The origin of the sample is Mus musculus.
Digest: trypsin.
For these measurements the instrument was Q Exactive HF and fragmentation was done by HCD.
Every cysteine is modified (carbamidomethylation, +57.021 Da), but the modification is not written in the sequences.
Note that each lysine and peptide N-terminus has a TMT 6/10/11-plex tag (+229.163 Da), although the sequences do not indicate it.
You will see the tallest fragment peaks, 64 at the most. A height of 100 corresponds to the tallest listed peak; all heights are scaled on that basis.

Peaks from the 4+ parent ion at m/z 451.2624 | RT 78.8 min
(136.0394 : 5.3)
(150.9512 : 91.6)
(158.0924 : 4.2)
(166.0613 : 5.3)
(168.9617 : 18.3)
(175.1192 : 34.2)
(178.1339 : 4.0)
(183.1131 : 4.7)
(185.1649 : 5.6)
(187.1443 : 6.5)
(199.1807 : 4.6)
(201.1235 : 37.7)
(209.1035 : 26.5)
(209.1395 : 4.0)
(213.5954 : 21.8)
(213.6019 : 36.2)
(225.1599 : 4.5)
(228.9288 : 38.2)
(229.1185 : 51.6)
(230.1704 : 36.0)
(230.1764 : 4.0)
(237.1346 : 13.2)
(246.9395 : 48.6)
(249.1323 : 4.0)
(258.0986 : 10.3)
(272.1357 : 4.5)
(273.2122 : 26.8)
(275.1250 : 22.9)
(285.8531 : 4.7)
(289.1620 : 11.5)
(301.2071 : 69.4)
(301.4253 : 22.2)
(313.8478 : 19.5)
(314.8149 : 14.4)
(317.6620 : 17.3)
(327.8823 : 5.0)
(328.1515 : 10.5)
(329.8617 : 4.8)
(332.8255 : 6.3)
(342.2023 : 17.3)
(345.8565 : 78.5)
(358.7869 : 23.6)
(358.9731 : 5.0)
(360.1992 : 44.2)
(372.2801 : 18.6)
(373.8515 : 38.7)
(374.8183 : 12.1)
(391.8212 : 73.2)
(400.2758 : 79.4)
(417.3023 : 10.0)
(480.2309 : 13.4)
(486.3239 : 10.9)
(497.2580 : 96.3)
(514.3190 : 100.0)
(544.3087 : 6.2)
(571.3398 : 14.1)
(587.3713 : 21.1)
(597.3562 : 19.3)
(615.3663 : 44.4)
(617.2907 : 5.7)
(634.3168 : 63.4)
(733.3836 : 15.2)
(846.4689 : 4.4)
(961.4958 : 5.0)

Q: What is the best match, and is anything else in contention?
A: AVNTILDLVHHANR (0.99)

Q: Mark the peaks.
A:
ion	m/z
y1+	175.12
y2+	289.16
y3+	360.20
y4+	497.26
y4++	249.13
y5+	634.32
y5++	317.66
y6+	733.38
y7+	846.47
y8+	961.50
b1+	301.21
b2+	400.28
b3+	514.32
b4+	615.37
y1-NH3+	158.09
y2-NH3+	272.14
y4-NH3+	480.23
y5-NH3+	617.29
b4-H2O+	597.36
a1+	273.21
a2+	372.28
a3+	486.32
a4+	587.37
int. LD-CO	201.12
int. HA	209.10
int. VH-CO	209.14
int. LD	229.12
int. VH	237.13
int. HH	275.13
int. ILD	342.20
tag ion	230.17

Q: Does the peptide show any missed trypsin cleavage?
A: Missed sites: 0.

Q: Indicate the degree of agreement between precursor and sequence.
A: Referenced to the computed m/z of 451.2613, the error is +2.4 ppm.